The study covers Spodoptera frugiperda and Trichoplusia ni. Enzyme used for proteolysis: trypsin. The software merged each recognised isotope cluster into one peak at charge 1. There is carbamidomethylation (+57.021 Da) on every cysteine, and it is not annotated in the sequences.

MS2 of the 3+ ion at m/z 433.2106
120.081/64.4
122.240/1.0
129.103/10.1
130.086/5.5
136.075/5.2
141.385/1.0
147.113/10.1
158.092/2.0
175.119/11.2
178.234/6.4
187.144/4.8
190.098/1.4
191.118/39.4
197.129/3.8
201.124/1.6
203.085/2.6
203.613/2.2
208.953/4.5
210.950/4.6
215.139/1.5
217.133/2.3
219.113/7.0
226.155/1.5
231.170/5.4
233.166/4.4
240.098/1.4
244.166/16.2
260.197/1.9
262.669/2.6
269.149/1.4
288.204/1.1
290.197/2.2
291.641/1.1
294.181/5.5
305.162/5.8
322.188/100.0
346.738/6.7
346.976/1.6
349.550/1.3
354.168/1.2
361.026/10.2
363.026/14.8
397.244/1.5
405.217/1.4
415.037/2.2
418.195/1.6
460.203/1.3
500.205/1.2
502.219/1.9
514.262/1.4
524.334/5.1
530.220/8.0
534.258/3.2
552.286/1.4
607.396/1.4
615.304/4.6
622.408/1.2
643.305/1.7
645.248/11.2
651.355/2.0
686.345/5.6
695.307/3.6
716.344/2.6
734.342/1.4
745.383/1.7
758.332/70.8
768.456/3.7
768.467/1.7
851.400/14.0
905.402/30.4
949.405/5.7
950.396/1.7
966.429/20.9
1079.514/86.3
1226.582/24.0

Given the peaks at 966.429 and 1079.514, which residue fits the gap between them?
Gap: 113.085 | Match: leucine or isoleucine (L/I) | Residue mass: 113.084

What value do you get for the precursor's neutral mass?
1296.610 Da, where the mass equals 3 times (m/z − 1.00728).

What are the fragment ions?
imm F at 120.08; y1-NH3 at 158.09; y1 at 175.12; a2 at 191.12; b2 at 219.11; y2-NH3 at 305.16; y2 at 322.19; internal-IDRE at 514.26; internal-DREE at 530.22; y5 at 695.31; y6 at 851.40; y7-NH3 at 949.41; y7 at 966.43; y8 at 1079.51; y9 at 1226.58

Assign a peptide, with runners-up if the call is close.
AFIDREEDFR [firm]

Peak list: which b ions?
b2.

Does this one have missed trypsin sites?
Total missed: 1 (after R5).